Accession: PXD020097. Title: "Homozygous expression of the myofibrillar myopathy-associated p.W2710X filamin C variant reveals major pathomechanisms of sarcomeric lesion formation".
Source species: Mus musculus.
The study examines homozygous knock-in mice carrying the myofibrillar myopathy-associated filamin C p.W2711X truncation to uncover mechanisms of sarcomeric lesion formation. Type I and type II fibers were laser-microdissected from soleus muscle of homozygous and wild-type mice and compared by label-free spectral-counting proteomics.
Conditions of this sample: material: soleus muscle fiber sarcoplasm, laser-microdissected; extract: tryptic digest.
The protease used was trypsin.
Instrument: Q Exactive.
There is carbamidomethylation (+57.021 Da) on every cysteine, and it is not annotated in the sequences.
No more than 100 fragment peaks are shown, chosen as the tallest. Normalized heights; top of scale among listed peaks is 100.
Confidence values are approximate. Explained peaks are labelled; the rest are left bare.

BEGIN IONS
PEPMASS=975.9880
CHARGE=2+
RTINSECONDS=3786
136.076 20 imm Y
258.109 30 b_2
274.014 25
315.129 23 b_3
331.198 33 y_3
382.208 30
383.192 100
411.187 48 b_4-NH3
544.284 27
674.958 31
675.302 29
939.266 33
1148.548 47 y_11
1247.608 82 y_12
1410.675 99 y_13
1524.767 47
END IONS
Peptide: QEGILYVDDASSQTISPK 90%
Molecular formula: C84H135N21O32 | Cleavages seen: 6 of 17 | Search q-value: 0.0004 | Protein: Laminin subunit alpha-2 (Lama2, Q60675) | Location: 2853-2870 | Residues whose order the peaks leave open: Q1-E2, D8-I15, S16-K18